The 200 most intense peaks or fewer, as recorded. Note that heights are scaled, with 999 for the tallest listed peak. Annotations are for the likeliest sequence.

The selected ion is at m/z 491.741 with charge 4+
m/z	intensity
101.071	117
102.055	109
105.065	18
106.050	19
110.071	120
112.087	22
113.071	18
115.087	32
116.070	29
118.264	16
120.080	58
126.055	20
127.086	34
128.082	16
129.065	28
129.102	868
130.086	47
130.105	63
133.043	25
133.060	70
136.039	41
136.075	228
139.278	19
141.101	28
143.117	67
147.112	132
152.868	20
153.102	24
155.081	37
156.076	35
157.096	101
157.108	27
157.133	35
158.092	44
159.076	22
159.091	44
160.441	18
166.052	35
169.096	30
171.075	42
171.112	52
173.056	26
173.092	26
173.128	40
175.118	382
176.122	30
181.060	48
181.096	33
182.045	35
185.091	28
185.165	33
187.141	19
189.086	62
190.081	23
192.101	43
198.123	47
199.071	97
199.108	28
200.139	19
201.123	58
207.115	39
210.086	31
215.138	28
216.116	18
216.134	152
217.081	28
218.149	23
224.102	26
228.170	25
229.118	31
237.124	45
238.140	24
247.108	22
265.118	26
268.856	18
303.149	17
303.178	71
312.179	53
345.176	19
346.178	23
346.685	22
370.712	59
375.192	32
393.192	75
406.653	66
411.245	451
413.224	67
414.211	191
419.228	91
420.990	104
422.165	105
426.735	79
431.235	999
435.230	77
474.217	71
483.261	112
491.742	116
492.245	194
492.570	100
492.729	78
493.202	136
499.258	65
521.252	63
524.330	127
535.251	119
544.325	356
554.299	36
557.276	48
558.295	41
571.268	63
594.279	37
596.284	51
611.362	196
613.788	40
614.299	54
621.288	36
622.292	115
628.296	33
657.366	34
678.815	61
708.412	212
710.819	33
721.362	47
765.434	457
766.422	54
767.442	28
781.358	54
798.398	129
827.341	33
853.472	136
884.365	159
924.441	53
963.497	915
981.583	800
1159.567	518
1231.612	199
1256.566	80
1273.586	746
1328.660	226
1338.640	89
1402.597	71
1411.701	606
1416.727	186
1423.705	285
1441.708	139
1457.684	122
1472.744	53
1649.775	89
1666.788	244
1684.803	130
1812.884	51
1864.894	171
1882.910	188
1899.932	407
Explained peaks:
immonium Q 101.071
immonium E 102.055
immonium R-NH3 112.087
y1-H2O 157.108
y1-NH3 158.092
b3²⁺ 173.092
y1 175.118
y1 isotope 176.122
b2-H2O 198.123
b2-NH3 199.108
b2 216.134
y2 303.178
b3 345.176
y5²⁺ 346.178
y3-H2O 413.224
y3-NH3 414.211
y3 431.235
b4 474.217
prec⁴⁺ 491.742
b10-NH3²⁺ 571.268
b11-H2O²⁺ 628.296
b12²⁺ 710.819
b11-NH3 1256.566
b11 1273.586
y14-CH4SO 1684.803
Best hit: SKEEQEKVEADM(+15.99)IQQR
Certainty: 0.90
Modifications: oxidation on M12 | Share of listed intensity explained: 21% | Bonds covered: 8 of 15 | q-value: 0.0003 | Species: Homo sapiens | Residues whose order the peaks leave open: S1-K2, Q5-D11

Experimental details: Material from Homo sapiens was analysed. Cleaved with trypsin. Instrument of acquisition: Q Exactive. These are deconvoluted peaks, so an ion of higher charge, the precursor included, can appear at its 1+ m/z.